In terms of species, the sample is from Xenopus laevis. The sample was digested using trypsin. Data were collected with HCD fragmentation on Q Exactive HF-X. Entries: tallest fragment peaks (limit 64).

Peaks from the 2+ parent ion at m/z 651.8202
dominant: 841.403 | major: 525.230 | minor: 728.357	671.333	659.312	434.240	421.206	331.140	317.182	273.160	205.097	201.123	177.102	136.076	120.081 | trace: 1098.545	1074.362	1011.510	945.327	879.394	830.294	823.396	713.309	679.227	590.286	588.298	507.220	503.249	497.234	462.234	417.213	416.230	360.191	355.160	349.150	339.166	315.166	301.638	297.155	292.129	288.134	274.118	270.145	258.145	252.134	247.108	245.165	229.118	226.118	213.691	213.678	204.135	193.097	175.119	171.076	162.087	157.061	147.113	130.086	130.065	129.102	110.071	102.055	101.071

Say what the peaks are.
841.403 y9+
525.230 int(P[+15.9949]GPAGE)
317.182 y3+
421.206 y9++
434.240 a5+
177.102 a2+
331.140 b4-H2O+
205.097 b2+
728.357 y8+
671.333 y7+
120.081 immonium F
129.102 y1-H2O+
349.150 b4+
823.396 y9-H2O+
147.113 y1+
258.145 int(SGL)
339.166 int(P[+15.9949]GPA)
462.234 b5+
503.249 y5+
1098.545 y12+
1011.510 y11+
204.135 y2+
274.118 b3-H2O+
292.129 b3+
355.160 int(PAGE)
171.076 int(P[+15.9949]G)
130.086 y1-NH3+
102.055 immonium E
226.118 int(GPA)

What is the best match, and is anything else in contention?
{"GFSGLP[+15.9949]GPAGEP[+15.9949]GK": "90%"}